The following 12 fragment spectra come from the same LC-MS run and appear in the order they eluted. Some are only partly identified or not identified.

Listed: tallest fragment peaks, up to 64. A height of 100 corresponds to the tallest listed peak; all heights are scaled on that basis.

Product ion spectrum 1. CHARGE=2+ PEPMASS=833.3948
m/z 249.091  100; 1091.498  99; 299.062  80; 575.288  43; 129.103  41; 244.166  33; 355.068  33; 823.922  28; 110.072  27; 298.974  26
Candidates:
- M(ox)TLNVGGETENNGVSK	60%
Peak labels:
m/z 249.091  100 [b2]; 1091.498  99 [y11]; 299.062  80 [?]; 575.288  43 [b5]; 129.103  41 [y1-H2O]; 244.166  33 [?]; 355.068  33 [?]; 823.922  28 [?]; 110.072  27 [?]; 298.974  26 [?]

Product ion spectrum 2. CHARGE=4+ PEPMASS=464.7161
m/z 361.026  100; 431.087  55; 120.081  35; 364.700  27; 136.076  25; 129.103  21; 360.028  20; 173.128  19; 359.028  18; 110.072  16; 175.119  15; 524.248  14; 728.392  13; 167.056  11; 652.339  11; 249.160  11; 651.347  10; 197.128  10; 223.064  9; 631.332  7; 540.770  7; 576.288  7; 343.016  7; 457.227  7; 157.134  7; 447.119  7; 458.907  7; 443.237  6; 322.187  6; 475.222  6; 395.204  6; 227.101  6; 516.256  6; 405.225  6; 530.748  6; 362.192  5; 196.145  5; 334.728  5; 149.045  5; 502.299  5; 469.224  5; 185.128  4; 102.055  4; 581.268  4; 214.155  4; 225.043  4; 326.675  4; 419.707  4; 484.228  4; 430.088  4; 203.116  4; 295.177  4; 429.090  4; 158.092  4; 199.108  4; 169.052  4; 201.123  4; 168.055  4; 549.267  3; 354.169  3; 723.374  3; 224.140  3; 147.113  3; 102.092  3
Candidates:
- FERLETHM(ox)TPEM(ox)FR	98%
Calculated mass: 1854.8393 Da
Intensity explained: 18%
Cleavages seen: 7 of 13
Protein's organism: Homo sapiens
Peak labels:
m/z 361.026  100 [?]; 431.087  55 [?]; 120.081  35 [immonium F]; 364.700  27 [?]; 136.076  25 [?]; 129.103  21 [?]; 360.028  20 [?]; 173.128  19 [?]; 359.028  18 [?]; 110.072  16 [immonium H]; 175.119  15 [y1]; 524.248  14 [?]; 728.392  13 [?]; 167.056  11 [?]; 652.339  11 [?]; 249.160  11 [?]; 651.347  10 [?]; 197.128  10 [?]; 223.064  9 [?]; 631.332  7 [?]; 540.770  7 [?]; 576.288  7 [?]; 343.016  7 [?]; 457.227  7 [b7(2+)]; 157.134  7 [?]; 447.119  7 [?]; 458.907  7 [?]; 443.237  6 [?]; 322.187  6 [y2]; 475.222  6 [y11(3+)]; 395.204  6 [?]; 227.101  6 [?]; 516.256  6 [?]; 405.225  6 [a3]; 530.748  6 [b8(2+)]; 362.192  5 [?]; 196.145  5 [?]; 334.728  5 [?]; 149.045  5 [?]; 502.299  5 [?]; 469.224  5 [y3]; 185.128  4 [?]; 102.055  4 [immonium E]; 581.268  4 [b9(2+)]; 214.155  4 [?]; 225.043  4 [?]; 326.675  4 [?]; 419.707  4 [?]; 484.228  4 [?]; 430.088  4 [?]; 203.116  4 [?]; 295.177  4 [?]; 429.090  4 [?]; 158.092  4 [y1-NH3]; 199.108  4 [?]; 169.052  4 [?]; 201.123  4 [?]; 168.055  4 [?]; 549.267  3 [?]; 354.169  3 [b8(3+)]; 723.374  3 [?]; 224.140  3 [?]; 147.113  3 [?]; 102.092  3 [?]
Likely interfering peptide: QLALEDAKEGYR/3 at m/z 464.91, with 395.204 y3; 524.248 y4; 652.339 y5; 723.374 y6

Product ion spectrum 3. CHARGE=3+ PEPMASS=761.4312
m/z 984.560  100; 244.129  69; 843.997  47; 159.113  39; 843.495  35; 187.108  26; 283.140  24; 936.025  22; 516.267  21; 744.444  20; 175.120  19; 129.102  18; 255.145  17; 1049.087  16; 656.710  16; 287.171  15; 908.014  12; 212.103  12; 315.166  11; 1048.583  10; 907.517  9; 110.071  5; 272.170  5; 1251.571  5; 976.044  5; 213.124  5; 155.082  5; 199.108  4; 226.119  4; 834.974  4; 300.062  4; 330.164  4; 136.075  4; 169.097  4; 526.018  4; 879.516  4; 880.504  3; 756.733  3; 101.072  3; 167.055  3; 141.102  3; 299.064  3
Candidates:
- SVGAPGGAPTPALGPSAPQKPLRR	90%
Calculated mass: 2281.2655 Da
Intensity explained: 77%
Cleavages seen: 7 of 23
Protein's organism: Homo sapiens
Peak labels:
m/z 984.560  100 [y20(2+)]; 244.129  69 [b3]; 843.997  47 [y16(2+) M+1]; 159.113  39 [a2]; 843.495  35 [y16(2+)]; 187.108  26 [b2]; 283.140  24 [int(GAPG)]; 936.025  22 [?]; 516.267  21 [?]; 744.444  20 [y14(2+)]; 175.120  19 [y1]; 129.102  18 [?]; 255.145  17 [?]; 1049.087  16 [y22(2+) M+1]; 656.710  16 [?]; 287.171  15 [a4]; 908.014  12 [y18(2+) M+1]; 212.103  12 [int(PGG)]; 315.166  11 [b4]; 1048.583  10 [y22(2+)]; 907.517  9 [y18(2+)]; 110.071  5 [?]; 272.170  5 [?]; 1251.571  5 [?]; 976.044  5 [y20-NH3(2+)]; 213.124  5 [?]; 155.082  5 [int(PG)]; 199.108  4 [int(PT)]; 226.119  4 [b3-H2O]; 834.974  4 [y16-NH3(2+)]; 300.062  4 [?]; 330.164  4 [?]; 136.075  4 [?]; 169.097  4 [b2-H2O]; 526.018  4 [?]; 879.516  4 [?]; 880.504  3 [?]; 756.733  3 [?]; 101.072  3 [immonium Q]; 167.055  3 [?]; 141.102  3 [?]; 299.064  3 [?]

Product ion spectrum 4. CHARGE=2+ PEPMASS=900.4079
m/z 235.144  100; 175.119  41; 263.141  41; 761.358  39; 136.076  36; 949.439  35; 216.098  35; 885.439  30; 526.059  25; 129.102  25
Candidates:
- YVSQNC(cam)VTSPM(ox)NIDR	90%
Calculated mass: 1798.7978 Da
Intensity explained: 88%
Cleavages seen: 4 of 14
Protein's organism: Homo sapiens
Peak labels:
m/z 235.144  100 [a2]; 175.119  41 [y1]; 263.141  41 [b2]; 761.358  39 [y6]; 136.076  36 [immonium Y]; 949.439  35 [y8]; 216.098  35 [int(SQ)]; 885.439  30 [y8-CH4SO]; 526.059  25 [?]; 129.102  25 [?]

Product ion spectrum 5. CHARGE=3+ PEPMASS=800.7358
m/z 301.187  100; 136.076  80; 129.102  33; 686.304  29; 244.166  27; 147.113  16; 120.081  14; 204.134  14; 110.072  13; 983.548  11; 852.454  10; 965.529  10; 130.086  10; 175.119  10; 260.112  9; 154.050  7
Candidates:
- KPQTVAASSIYSM(ox)YTQQQAPGK	60%
Peak labels:
m/z 301.187  100 [y3]; 136.076  80 [immonium Y]; 129.102  33 [y1-H2O]; 686.304  29 [?]; 244.166  27 [?]; 147.113  16 [y1]; 120.081  14 [?]; 204.134  14 [y2]; 110.072  13 [?]; 983.548  11 [b10]; 852.454  10 [b9-H2O]; 965.529  10 [b10-H2O]; 130.086  10 [y1-NH3]; 175.119  10 [?]; 260.112  9 [?]; 154.050  7 [?]

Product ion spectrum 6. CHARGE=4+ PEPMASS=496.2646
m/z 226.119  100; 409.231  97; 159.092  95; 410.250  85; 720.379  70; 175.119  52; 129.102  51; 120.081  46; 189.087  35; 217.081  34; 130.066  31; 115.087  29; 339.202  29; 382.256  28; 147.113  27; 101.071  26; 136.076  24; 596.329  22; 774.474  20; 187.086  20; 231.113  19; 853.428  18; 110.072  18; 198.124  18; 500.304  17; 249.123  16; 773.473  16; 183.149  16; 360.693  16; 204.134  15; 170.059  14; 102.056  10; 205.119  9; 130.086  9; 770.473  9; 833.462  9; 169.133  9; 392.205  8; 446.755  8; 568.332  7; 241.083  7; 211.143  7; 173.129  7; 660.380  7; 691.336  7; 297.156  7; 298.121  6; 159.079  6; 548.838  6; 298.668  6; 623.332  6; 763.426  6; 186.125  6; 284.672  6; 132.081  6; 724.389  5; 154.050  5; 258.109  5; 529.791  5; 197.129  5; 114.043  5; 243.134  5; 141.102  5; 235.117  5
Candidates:
- RGPVWQEAPQLPVDPHR	99%
Calculated mass: 1981.0282 Da
Intensity explained: 48%
Cleavages seen: 10 of 16
Protein's organism: Homo sapiens
Peak labels:
m/z 226.119  100 [?]; 409.231  97 [y3]; 159.092  95 [immonium W]; 410.250  85 [b4]; 720.379  70 [y6]; 175.119  52 [y1]; 129.102  51 [?]; 120.081  46 [?]; 189.087  35 [?]; 217.081  34 [?]; 130.066  31 [?]; 115.087  29 [?]; 339.202  29 [int(PQL)]; 382.256  28 [a4]; 147.113  27 [?]; 101.071  26 [immonium Q]; 136.076  24 [?]; 596.329  22 [b5]; 774.474  20 [?]; 187.086  20 [?]; 231.113  19 [?]; 853.428  18 [b7]; 110.072  18 [immonium H]; 198.124  18 [?]; 500.304  17 [?]; 249.123  16 [?]; 773.473  16 [?]; 183.149  16 [?]; 360.693  16 [y6(2+)]; 204.134  15 [?]; 170.059  14 [?]; 102.056  10 [immonium E]; 205.119  9 [y3(2+)]; 130.086  9 [?]; 770.473  9 [?]; 833.462  9 [y7]; 169.133  9 [?]; 392.205  8 [y3-NH3]; 446.755  8 [?]; 568.332  7 [a5]; 241.083  7 [?]; 211.143  7 [?]; 173.129  7 [?]; 660.380  7 [?]; 691.336  7 [?]; 297.156  7 [int(APQ)]; 298.121  6 [?]; 159.079  6 [?]; 548.838  6 [?]; 298.668  6 [b5(2+)]; 623.332  6 [y5]; 763.426  6 [?]; 186.125  6 [?]; 284.672  6 [?]; 132.081  6 [?]; 724.389  5 [b6]; 154.050  5 [?]; 258.109  5 [?]; 529.791  5 [y9(2+)]; 197.129  5 [?]; 114.043  5 [?]; 243.134  5 [?]; 141.102  5 [?]; 235.117  5 [?]

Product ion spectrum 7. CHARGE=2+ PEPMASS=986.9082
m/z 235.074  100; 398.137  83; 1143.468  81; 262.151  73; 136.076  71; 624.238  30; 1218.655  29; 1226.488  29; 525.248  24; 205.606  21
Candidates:
- M(ox)SYLTAM(ox)GADYLSC(cam)DSR	90%
Calculated mass: 1971.8013 Da
Intensity explained: 81%
Cleavages seen: 5 of 16
Protein's organism: Homo sapiens
Peak labels:
m/z 235.074  100 [b2]; 398.137  83 [b3]; 1143.468  81 [y10]; 262.151  73 [y2]; 136.076  71 [immonium Y]; 624.238  30 [y5]; 1218.655  29 [?]; 1226.488  29 [?]; 525.248  24 [?]; 205.606  21 [?]

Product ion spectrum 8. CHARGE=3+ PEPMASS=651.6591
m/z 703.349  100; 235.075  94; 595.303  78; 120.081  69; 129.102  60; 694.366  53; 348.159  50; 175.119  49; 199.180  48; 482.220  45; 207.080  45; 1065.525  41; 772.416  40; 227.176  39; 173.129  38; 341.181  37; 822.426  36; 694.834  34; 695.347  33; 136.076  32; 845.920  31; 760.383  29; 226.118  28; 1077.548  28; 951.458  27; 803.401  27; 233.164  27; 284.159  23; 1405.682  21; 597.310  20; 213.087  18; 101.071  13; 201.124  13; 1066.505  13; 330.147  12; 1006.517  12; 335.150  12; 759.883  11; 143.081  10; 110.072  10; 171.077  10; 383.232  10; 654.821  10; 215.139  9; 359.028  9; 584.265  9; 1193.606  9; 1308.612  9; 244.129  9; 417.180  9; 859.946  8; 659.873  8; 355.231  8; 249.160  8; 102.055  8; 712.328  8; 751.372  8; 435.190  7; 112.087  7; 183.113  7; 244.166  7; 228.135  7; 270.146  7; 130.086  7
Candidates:
- M(ox)SLSLPDKNEQVLFC(cam)R	99%
Calculated mass: 1951.9496 Da
Intensity explained: 68%
Cleavages seen: 14 of 15
Protein's organism: Homo sapiens
Peak labels:
m/z 703.349  100 [y11(2+)]; 235.075  94 [b2]; 595.303  78 [y4]; 120.081  69 [immonium F]; 129.102  60 [?]; 694.366  53 [y5]; 348.159  50 [b3]; 175.119  49 [y1]; 199.180  48 [?]; 482.220  45 [y3]; 207.080  45 [a2]; 1065.525  41 [y8]; 772.416  40 [?]; 227.176  39 [?]; 173.129  38 [int(SL-CO)]; 341.181  37 [int(PDK)]; 822.426  36 [y6]; 694.834  34 [y11-NH3(2+)]; 695.347  33 [?]; 136.076  32 [?]; 845.920  31 [?]; 760.383  29 [?]; 226.118  28 [?]; 1077.548  28 [?]; 951.458  27 [y7]; 803.401  27 [y13(2+)]; 233.164  27 [?]; 284.159  23 [b3-CH4SO]; 1405.682  21 [y11]; 597.310  20 [y9(2+)]; 213.087  18 [int(PD)]; 101.071  13 [immonium Q]; 201.124  13 [int(SL)]; 1066.505  13 [?]; 330.147  12 [b3-H2O]; 1006.517  12 [?]; 335.150  12 [y2]; 759.883  11 [y12(2+)]; 143.081  10 [?]; 110.072  10 [?]; 171.077  10 [b2-CH4SO]; 383.232  10 [?]; 654.821  10 [y10(2+)]; 215.139  9 [?]; 359.028  9 [?]; 584.265  9 [int(PDKNE)]; 1193.606  9 [y9]; 1308.612  9 [y10]; 244.129  9 [int(DK)]; 417.180  9 [b4-H2O]; 859.946  8 [y14(2+)]; 659.873  8 [?]; 355.231  8 [?]; 249.160  8 [?]; 102.055  8 [immonium E]; 712.328  8 [int(PDKNEQ)]; 751.372  8 [y12-NH3(2+)]; 435.190  7 [b4]; 112.087  7 [immonium R-NH3]; 183.113  7 [int(SL-H2O)]; 244.166  7 [?]; 228.135  7 [int(QV)]; 270.146  7 [?]; 130.086  7 [?]

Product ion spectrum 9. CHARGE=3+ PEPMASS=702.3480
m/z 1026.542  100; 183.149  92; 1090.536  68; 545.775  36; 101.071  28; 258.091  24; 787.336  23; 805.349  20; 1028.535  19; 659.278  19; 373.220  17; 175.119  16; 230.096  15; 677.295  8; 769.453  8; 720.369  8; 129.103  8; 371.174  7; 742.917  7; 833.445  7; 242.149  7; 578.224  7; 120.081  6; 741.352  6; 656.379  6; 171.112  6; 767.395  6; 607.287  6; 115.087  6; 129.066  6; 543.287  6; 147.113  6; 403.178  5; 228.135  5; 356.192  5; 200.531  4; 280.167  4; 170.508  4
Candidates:
- GSQM(ox)GTVQPIPC(cam)LLSM(ox)PTR	99%
Calculated mass: 2104.0115 Da
Intensity explained: 62%
Cleavages seen: 9 of 18
Protein's organism: Homo sapiens
Peak labels:
m/z 1026.542  100 [y9-CH4SO]; 183.149  92 [?]; 1090.536  68 [y9]; 545.775  36 [y9(2+)]; 101.071  28 [immonium Q]; 258.091  24 [?]; 787.336  23 [b8-H2O]; 805.349  20 [b8]; 1028.535  19 [?]; 659.278  19 [b7-H2O]; 373.220  17 [y3]; 175.119  16 [y1]; 230.096  15 [?]; 677.295  8 [b7]; 769.453  8 [y7-CH4SO]; 720.369  8 [y6]; 129.103  8 [?]; 371.174  7 [int(IPC(cam))]; 742.917  7 [?]; 833.445  7 [y7]; 242.149  7 [?]; 578.224  7 [b6]; 120.081  6 [?]; 741.352  6 [b8-CH4SO]; 656.379  6 [?]; 171.112  6 [?]; 767.395  6 [?]; 607.287  6 [y5]; 115.087  6 [?]; 129.066  6 [?]; 543.287  6 [y5-CH4SO]; 147.113  6 [?]; 403.178  5 [?]; 228.135  5 [?]; 356.192  5 [y3-NH3]; 200.531  4 [?]; 280.167  4 [?]; 170.508  4 [?]

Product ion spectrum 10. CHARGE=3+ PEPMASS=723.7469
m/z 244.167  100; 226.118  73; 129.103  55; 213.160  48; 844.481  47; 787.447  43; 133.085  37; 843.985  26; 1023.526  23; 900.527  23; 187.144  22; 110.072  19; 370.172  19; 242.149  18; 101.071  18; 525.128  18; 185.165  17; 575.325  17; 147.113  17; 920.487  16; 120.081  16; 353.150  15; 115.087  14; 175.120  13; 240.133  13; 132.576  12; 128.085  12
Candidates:
- SGPQILTPLGDRFVIPPHPK	90%
Calculated mass: 2168.2106 Da
Intensity explained: 55%
Cleavages seen: 6 of 19
Protein's organism: Homo sapiens
Peak labels:
m/z 244.167  100 [y2]; 226.118  73 [?]; 129.103  55 [y1-H2O]; 213.160  48 [?]; 844.481  47 [y15(2+) M+1]; 787.447  43 [y14(2+)]; 133.085  37 [?]; 843.985  26 [y15(2+)]; 1023.526  23 [?]; 900.527  23 [y16(2+)]; 187.144  22 [?]; 110.072  19 [immonium H]; 370.172  19 [b4]; 242.149  18 [?]; 101.071  18 [immonium Q]; 525.128  18 [?]; 185.165  17 [?]; 575.325  17 [y5]; 147.113  17 [y1]; 920.487  16 [?]; 120.081  16 [immonium F]; 353.150  15 [b4-NH3]; 115.087  14 [?]; 175.120  13 [?]; 240.133  13 [?]; 132.576  12 [?]; 128.085  12 [?]

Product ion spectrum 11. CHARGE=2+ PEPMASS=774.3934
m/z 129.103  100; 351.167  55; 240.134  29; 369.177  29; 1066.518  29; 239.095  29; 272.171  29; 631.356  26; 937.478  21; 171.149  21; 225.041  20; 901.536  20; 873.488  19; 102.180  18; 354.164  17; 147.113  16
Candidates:
- (pyro)-QKELEEIYM(ox)LPR	90%
Calculated mass: 1546.7701 Da
Intensity explained: 46%
Cleavages seen: 5 of 11
Peak labels:
m/z 129.103  100 [?]; 351.167  55 [b3-H2O]; 240.134  29 [b2]; 369.177  29 [b3]; 1066.518  29 [y8]; 239.095  29 [?]; 272.171  29 [y2]; 631.356  26 [y5-CH4SO]; 937.478  21 [y7]; 171.149  21 [?]; 225.041  20 [?]; 901.536  20 [?]; 873.488  19 [?]; 102.180  18 [?]; 354.164  17 [?]; 147.113  16 [?]

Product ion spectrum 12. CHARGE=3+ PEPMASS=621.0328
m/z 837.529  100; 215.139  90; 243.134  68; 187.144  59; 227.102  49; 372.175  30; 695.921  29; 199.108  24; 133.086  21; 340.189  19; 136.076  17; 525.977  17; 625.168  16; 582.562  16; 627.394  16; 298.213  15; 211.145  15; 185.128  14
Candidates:
- IEEVPELTLPIIKPNR	90%
Calculated mass: 1860.0720 Da
Intensity explained: 72%
Cleavages seen: 5 of 15
Protein's organism: Homo sapiens
Peak labels:
m/z 837.529  100 [y7]; 215.139  90 [a2]; 243.134  68 [b2]; 187.144  59 [?]; 227.102  49 [int(PE)]; 372.175  30 [b3]; 695.921  29 [y12(2+)]; 199.108  24 [int(PE-CO)]; 133.086  21 [?]; 340.189  19 [int(PEL)]; 136.076  17 [?]; 525.977  17 [?]; 625.168  16 [?]; 582.562  16 [?]; 627.394  16 [y5]; 298.213  15 [?]; 211.145  15 [int(LP)]; 185.128  14 [?]

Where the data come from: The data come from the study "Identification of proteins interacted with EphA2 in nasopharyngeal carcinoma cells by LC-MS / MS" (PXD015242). Sampled organism(s): Homo sapiens. Sample details: strain: 5-8F nasopharyngeal carcinoma cell line; material: cell lysate; health: nasopharyngeal carcinoma; extract: anti-EphA2 co-immunoprecipitate, SDS-PAGE in-gel tryptic digest. Enzyme used for proteolysis: trypsin. The spectra come from Q Exactive, and fragmentation was by HCD.